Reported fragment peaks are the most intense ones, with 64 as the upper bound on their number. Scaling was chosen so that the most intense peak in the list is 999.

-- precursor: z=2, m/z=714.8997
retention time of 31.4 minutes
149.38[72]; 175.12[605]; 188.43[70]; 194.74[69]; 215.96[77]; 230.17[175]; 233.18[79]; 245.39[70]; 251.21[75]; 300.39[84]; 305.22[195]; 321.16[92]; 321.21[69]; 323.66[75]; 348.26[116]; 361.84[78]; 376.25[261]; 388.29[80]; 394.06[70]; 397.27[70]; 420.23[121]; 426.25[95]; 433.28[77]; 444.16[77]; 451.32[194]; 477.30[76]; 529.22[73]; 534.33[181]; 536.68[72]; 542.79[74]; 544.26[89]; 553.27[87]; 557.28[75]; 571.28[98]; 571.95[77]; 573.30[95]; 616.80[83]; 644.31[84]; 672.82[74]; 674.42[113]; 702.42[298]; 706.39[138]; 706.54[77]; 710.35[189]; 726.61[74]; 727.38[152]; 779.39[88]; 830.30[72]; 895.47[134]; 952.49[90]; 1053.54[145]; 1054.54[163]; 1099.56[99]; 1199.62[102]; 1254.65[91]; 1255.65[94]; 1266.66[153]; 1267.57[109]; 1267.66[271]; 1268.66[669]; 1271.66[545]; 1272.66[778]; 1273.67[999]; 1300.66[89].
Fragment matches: y1 +R (175.12); y5 (573.30); y7 +PG (727.38); y9 +PA (895.47); y10 +G (952.49); y11 +T (1053.54); b1 +[+304.2071]-A (376.25); b2 +T (477.30); b3 +G (534.33); b5 +PA (702.42); y7-NH3 (710.35); a1 (348.26); a5 (674.42); int. PAPGP (420.23); int. PGPSVD (553.27); whole tag (305.22); y11 13C (1054.54)
Sequences that fit:
1. [+304.2071]-ATGPAPGPSVDR: 99%
Modified residues: a TMTpro tag on the N-terminus
Elemental formula: C55[13C]7H102N16[15N]2O20
Monoisotopic mass: 1427.7693 Da
Precursor error: +10.9 ppm
Share of listed intensity explained: 30%
Bonds covered: 6 of 11
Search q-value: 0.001
Protein: Microtubule-associated protein 6 (Map6, Q7TSJ2)
Position in protein: 78-89
Order not fixed by the main ion series: P4-A5, P6-G7, P8-D11

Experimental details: Biological source: Mus musculus. Sample conditions: run type: fraction series; material: neocortex; fraction: basic pH fraction 42. Proteins were proteolysed with trypsin. The measurements used Orbitrap Exploris 480 as the mass spectrometer and HCD for fragmentation.